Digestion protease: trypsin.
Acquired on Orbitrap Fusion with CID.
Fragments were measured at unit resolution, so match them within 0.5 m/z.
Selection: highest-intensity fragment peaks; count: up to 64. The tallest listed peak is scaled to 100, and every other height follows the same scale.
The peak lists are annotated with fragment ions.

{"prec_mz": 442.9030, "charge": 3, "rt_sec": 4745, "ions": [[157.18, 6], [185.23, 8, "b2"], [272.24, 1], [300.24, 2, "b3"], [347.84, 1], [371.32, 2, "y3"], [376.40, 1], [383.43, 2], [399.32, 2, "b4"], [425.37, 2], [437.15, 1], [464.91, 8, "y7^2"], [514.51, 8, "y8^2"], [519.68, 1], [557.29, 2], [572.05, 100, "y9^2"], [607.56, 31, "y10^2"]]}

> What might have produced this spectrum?
LADVYAHWVPR (99%)

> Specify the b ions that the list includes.
b2, b3 and b4.